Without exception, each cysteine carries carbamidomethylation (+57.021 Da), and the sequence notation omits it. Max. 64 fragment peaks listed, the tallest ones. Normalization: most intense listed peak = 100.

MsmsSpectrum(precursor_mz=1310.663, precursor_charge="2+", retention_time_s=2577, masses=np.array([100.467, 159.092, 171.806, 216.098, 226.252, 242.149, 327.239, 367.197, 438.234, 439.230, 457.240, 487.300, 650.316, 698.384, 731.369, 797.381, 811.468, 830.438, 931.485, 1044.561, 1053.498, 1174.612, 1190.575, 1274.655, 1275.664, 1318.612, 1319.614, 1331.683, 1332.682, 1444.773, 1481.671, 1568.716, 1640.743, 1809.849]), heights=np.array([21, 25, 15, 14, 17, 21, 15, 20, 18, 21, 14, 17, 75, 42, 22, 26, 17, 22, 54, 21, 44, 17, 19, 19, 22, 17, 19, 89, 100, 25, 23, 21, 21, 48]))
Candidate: LGALSGAGALGLASYGAHGAQFPDAYGK (probable, 90%)
Mods: none; Explained intensity: 43%; Source protein: Transmembrane protein 256 (Tmem256, Q5F285); Location: 11-38; Species: Mus musculus; Residues the ladder does not order: L1-A3, L4-A9, G11-A13, G16-A17, G19-Q21, P23-D24, Y26-K28
Matched peaks: 367.197: y3; 438.234: y4; 650.316: y6; 797.381: y7; 1053.498: y10; 1190.575: y11; 1318.612: y13; 1481.671: y14; 1568.716: y15; 1809.849: y18; 242.149: b3; 698.384: b9; 811.468: b10; 216.098: internal SGA; 1319.614: y13 M+1

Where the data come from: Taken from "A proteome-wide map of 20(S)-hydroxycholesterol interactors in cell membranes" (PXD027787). In terms of species, the sample is from Mus musculus. Biotinylated probe pulldowns from NIH3T3 cell lysates; on-bead reduction, alkylation and trypsin digestion; C18 stage-tip desalting; TMT6/TMT10 labelling or label-free; Orbitrap Eclipse with real-time search and Q Exactive HF. Recorded for this sample: strain: NIH3T3; material: cell lysate; extract: biotinylated 20(S)-hydroxycholesterol probe pulldown. For digestion, trypsin was used. Fragmentation = HCD.